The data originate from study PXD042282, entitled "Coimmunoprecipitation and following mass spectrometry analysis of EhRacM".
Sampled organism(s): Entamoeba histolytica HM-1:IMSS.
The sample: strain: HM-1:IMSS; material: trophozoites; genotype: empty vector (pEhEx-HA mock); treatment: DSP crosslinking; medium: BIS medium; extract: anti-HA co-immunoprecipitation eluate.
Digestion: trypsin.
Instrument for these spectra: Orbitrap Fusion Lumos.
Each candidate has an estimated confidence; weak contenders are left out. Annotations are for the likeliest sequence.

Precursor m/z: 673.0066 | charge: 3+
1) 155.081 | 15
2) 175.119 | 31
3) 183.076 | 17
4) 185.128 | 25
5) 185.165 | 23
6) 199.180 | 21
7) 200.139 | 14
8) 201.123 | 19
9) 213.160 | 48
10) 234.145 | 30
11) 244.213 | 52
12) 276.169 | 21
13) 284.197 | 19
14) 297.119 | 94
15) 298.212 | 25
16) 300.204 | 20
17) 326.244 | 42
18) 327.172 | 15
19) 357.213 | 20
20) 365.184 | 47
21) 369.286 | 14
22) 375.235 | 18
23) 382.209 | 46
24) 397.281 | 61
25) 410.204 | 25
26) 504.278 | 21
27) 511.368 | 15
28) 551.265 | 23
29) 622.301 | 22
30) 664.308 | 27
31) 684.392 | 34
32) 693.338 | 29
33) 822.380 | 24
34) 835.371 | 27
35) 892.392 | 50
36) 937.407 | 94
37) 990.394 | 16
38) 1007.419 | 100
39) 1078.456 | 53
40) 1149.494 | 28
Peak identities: 175.119 (y1 +R), 276.169 (y2 +T), 375.235 (y3 +V), 504.278 (y4 +E), 664.308 (y5 +C[+57.0215]), 835.371 (y7 +GN), 892.392 (y8 +G), 1007.419 (y9 +N[+0.9840]), 1078.456 (y10 +A), 1149.494 (y11 +A), 357.213 (b4), 684.392 (b7 +IVD), 990.394 (y9-NH3), 822.380 (y16-NH3(2+))
Match: IGSVIVDLAAAN[+0.9840]GGNC[+57.0215]EVTR
Confidence: 0.99
Modifications: deamidation on N12 and carbamidomethylation on C16 | Formula: C83H141N25O31S | Precursor error: +1.7 ppm | Backbone bonds with an ion: 12 of 19 | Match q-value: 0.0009 | Residues the ladder does not order: I1-V4, I5-D7, L8-A9, G14-N15